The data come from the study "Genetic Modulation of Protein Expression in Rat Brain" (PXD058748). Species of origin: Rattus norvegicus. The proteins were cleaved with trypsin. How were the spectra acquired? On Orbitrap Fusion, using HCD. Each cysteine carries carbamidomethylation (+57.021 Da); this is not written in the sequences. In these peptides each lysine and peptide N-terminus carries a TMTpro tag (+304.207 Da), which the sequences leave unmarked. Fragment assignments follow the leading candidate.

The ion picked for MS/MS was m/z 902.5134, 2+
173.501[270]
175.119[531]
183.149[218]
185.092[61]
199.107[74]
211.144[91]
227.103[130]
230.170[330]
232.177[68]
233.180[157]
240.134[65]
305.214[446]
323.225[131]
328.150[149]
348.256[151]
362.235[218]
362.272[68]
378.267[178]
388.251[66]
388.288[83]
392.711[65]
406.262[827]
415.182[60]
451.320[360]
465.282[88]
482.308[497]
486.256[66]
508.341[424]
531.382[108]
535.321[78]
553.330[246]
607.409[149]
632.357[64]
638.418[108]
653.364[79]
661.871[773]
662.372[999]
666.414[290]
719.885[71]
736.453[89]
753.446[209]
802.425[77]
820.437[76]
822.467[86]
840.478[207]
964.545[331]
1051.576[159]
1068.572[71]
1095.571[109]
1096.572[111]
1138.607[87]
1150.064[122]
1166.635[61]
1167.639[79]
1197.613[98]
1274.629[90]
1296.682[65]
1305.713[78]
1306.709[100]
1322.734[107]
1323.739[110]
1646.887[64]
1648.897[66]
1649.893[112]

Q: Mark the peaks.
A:
- tag ion, 305.21
- a(1), 378.27
- b(1), 406.26
- y(1), 451.32
- y(2), 508.34
- b(2)-H2O, 535.32
- b(2), 553.33
- y(3), 607.41
- a(3), 638.42
- b(3), 666.41
- y(4), 736.45
- b(4), 753.45
- b(5)-H2O, 822.47
- b(5), 840.48
- y(6), 964.55
- y(7), 1051.58
- b(7), 1068.57
- y(8), 1138.61
- b(8), 1197.61
- b(9), 1296.68

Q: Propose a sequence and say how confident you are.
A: TFLSSPMEVGK
Reliability: very high, 99%
Likely also present: TPETSVMSEDPISNLCRPPLR (3+), giving y(1) 175.12, y(4) 482.31, b(3) 632.36, b(5) 820.44, y(11) 1322.73